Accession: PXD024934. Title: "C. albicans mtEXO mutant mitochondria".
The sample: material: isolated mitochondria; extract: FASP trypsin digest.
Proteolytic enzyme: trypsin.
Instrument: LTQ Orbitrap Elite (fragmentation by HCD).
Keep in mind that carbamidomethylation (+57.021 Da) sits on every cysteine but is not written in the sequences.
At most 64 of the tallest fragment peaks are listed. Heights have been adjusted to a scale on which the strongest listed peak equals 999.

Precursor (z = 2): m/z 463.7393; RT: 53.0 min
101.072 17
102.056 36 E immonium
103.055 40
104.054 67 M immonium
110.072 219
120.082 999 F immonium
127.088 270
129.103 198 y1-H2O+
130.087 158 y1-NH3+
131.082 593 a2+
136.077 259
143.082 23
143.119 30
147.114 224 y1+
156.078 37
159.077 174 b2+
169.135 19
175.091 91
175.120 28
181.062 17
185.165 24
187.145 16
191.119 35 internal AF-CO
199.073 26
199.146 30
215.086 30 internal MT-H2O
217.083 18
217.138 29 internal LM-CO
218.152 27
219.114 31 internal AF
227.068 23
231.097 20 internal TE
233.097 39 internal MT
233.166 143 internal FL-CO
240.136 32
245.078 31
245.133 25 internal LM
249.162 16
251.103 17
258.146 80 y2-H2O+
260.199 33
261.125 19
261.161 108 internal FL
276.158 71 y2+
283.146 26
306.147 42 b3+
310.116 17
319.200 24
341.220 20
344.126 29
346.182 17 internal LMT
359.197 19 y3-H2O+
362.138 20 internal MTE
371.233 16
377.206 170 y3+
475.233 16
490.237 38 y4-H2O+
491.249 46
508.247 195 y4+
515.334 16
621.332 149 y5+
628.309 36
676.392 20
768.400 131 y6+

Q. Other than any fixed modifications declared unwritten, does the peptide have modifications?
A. No, none to report.

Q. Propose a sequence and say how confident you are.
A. SAFLMTEK, secure

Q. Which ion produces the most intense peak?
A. The ion F immonium accounts for m/z 120.082: the immonium ion of phenylalanine.